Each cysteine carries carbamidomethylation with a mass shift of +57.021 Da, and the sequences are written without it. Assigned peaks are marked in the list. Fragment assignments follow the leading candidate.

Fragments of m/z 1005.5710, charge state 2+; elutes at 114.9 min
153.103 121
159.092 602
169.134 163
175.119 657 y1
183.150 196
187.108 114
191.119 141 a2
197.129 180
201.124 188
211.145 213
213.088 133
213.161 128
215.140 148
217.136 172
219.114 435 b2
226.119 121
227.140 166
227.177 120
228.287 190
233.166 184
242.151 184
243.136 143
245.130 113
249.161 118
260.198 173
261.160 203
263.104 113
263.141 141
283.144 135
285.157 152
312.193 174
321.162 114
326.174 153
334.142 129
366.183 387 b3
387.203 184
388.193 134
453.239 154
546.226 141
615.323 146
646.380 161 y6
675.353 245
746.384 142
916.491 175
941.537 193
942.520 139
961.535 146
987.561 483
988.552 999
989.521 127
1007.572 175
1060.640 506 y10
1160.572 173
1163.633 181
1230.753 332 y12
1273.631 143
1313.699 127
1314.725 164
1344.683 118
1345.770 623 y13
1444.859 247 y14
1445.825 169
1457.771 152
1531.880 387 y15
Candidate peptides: {"FAFLSVDGISTLLSILASR": 0.99}
Theoretical neutral mass: 2009.1197 Da
Mass error: +3.8 ppm
Share of listed intensity explained: 28%
Bond coverage: 9 of 18
Observed mass: 2009.127 Da
Residues whose order the peaks leave open: F1-A2, G8-I9, S10-L13, S14-S18

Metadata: Organism(s): Bombyx mori. Experimental condition: material: whole animal; time: pupa, day 3 post-pupation; stage: pupa. enzyme=trypsin. Fragmentation by HCD; spectra measured on Orbitrap Exploris 480.